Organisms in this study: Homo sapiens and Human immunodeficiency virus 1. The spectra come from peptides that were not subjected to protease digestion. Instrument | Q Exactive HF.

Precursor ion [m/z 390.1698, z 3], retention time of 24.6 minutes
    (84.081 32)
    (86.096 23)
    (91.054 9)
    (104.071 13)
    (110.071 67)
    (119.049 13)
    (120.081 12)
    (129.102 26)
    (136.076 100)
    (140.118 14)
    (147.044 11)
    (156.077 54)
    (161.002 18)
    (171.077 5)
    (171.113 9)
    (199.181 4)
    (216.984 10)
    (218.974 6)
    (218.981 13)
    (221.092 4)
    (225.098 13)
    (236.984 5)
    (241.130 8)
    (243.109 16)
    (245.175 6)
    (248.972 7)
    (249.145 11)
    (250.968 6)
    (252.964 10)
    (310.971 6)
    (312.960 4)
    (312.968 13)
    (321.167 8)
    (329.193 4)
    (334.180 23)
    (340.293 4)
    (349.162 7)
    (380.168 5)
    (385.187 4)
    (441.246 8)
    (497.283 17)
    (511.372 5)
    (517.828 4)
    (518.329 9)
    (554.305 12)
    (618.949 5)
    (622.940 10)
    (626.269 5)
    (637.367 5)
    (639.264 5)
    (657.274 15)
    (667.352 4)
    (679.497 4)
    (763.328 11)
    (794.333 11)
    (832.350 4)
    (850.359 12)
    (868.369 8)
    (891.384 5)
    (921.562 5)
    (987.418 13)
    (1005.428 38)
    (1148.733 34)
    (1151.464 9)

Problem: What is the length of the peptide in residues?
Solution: Peptide length = 11 residues.

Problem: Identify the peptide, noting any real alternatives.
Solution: YGGPHGGYHSH, firm

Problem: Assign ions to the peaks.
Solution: H immonium (110.071) | Y immonium (136.076) | y1 (156.077) | b2 (221.092) | y2-H2O (225.098) | y2 (243.109) | internal GGPH (349.162) | y3 (380.168) | b7 (626.269) | y6-H2O (639.264) | y6 (657.274) | y7 (794.333) | y8 (891.384) | y10-H2O (987.418) | y10 (1005.428)

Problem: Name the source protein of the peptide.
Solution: Heterogeneous nuclear ribonucleoprotein L (HNRNPL, P14866, Homo sapiens), residues 317 to 327.

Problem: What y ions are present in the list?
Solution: y1, y2, y3, y6, y7, y8 and y10.

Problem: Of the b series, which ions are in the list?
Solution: b2 and b7.